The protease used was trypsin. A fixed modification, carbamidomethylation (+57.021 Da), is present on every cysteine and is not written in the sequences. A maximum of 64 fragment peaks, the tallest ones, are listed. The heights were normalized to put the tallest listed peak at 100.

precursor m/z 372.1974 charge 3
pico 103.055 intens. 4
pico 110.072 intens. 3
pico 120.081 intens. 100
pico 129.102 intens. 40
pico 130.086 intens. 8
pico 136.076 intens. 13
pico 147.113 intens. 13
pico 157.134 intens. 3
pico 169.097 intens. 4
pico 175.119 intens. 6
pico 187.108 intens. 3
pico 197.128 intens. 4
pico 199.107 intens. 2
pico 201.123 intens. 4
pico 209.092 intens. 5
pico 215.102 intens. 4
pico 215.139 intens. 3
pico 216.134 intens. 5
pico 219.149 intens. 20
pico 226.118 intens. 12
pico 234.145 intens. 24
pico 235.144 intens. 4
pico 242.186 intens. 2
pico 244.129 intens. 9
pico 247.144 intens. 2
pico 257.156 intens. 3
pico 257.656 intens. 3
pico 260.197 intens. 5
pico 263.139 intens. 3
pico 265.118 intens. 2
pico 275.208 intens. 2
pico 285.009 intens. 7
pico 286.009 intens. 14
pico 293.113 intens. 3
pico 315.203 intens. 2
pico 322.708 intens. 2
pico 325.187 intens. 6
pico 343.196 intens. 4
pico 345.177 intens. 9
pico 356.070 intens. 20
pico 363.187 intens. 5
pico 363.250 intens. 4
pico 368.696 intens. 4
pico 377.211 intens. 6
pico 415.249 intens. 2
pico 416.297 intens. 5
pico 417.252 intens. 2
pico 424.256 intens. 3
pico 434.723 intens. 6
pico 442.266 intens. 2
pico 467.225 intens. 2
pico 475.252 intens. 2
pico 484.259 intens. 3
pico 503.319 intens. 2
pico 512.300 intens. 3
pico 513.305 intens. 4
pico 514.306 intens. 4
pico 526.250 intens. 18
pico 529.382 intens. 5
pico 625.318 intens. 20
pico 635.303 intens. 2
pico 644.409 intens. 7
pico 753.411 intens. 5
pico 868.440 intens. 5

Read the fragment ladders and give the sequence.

Given a precursor m/z of 372.1974 and a charge of 3+, the neutral mass equals 1113.570 Da.

The y series is read from the C-terminus and starts from water plus a proton (19.018):
y1 147.113: +128.095 = K
y2 234.145: +87.032 = S
y3 363.187: +129.042 = E
y4 526.250: +163.063 = Y
y5 625.318: +99.068 = V
y6 753.411: +128.093 = K
y7 868.440: +115.029 = D
From the last y ion up to MH+: 246.14 = tentatively F + V, order unknown

That gives (246.14 Da)DKVYESK; these steps do not settle the rest.

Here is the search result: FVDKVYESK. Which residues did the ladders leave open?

246.14 = FV (calculated 246.137)
Calculated mass 1113.571 Da; observed 1113.570 Da.

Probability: 99%
Annotation: 120.08 (imm F) | 129.10 (y(1)-18) | 130.09 (y(1)-17) | 136.08 (imm Y) | 147.11 (y(1)) | 187.11 (int VD-28) | 215.10 (int VD) | 216.13 (y(2)-18) | 219.15 (a(2)) | 234.15 (y(2)) | 235.14 (int VY-28) | 244.13 (int DK) | 247.14 (b(2)) | 263.14 (int VY) | 265.12 (int YE-28) | 293.11 (int YE) | 343.20 (int VDK) | 345.18 (y(3)-18) | 363.19 (y(3)) | 368.70 (y(6)-17^2) | 377.21 (y(6)^2) | 434.72 (y(7)^2) | 442.27 (int VDKV) | 475.25 (y(8)-18^2) | 484.26 (y(8)^2) | 526.25 (y(4)) | 625.32 (y(5)) | 753.41 (y(6)) | 868.44 (y(7))